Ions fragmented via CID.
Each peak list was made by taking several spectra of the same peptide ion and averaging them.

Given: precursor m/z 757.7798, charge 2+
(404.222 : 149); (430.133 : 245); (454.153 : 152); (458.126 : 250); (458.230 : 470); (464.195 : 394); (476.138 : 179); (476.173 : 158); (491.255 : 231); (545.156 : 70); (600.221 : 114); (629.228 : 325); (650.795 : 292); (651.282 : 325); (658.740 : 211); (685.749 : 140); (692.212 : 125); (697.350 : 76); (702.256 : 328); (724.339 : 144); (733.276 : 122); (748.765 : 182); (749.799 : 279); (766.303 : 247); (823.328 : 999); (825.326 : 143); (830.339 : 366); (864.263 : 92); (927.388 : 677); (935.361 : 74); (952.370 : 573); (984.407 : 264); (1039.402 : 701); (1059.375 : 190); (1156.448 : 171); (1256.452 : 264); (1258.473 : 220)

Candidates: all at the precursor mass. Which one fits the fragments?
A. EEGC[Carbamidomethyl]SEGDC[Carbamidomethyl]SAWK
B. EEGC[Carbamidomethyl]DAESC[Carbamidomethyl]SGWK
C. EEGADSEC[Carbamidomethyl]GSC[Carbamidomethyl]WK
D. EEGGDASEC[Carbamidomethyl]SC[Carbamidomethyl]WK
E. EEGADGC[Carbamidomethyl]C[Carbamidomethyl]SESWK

Choose A, EEGC[Carbamidomethyl]SEGDC[Carbamidomethyl]SAWK. Matching the b and y ions to the spectrum gives 12 for A, 4 for B, 2 for C, 2 for D and 2 for E.

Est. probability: 99%
Marked peaks: {"y3": 404.222, "y4": 491.255, "y5": 651.282, "y6": 766.303, "y7": 823.328, "y8": 952.370, "y9": 1039.402, "y10²⁺": 600.221, "y11": 1256.452, "b4": 476.138, "b6": 692.212, "b8": 864.263, "b4-H2O": 458.126, "b5-H2O": 545.156, "prec-H2O²⁺": 748.765}